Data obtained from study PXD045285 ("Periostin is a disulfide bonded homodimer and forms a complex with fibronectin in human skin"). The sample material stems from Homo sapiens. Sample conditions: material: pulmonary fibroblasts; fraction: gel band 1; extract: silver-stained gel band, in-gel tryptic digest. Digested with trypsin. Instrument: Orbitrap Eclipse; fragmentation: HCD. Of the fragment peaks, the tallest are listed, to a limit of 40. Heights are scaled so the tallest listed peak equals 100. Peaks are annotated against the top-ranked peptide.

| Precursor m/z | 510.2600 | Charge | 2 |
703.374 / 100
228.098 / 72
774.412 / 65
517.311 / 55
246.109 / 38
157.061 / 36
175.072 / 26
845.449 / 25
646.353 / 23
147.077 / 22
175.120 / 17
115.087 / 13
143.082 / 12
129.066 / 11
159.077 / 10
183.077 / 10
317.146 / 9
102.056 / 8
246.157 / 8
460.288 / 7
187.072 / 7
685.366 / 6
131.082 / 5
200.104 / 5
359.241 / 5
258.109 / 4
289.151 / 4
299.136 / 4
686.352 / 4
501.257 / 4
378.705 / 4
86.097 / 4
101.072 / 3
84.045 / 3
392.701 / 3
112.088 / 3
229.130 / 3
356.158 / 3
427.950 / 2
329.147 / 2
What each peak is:
175.120  y1 +R
246.157  y2 +A
359.241  y3 +L
460.288  y4 +T
517.311  y5 +G
646.353  y6 +E
703.374  y7 +G
774.412  y8 +A
845.449  y9 +A
175.072  b2 +SS
246.109  b3 +A
317.146  b4 +A
229.130  y2-NH3
685.366  y7-H2O
686.352  y7-NH3
378.705  y8-H2O 2+
157.061  b2-H2O
228.098  b3-H2O
299.136  b4-H2O
356.158  b5-H2O
147.077  a2
289.151  a4
501.257  precursor-H2O 2+
101.072  int. AG-CO
115.087  int. AA-CO
129.066  int. AG
131.082  int. SA-CO
143.082  int. AA
159.077  int. SA
187.072  int. GE
200.104  int. AAG
258.109  int. AGE
329.147  int. AAGE
84.045  imm E-H2O
86.097  imm L/I
102.056  imm E
112.088  imm R-NH3
Call: SSAAGEGTLAR
Confidence: 0.99
Molecular formula: C40H70N14O17; Error: +1.1 ppm; Explained intensity: 98%; Cleavages seen: 9 of 10; Protein's organism: Homo sapiens; Precursor neutral mass: 1018.505 Da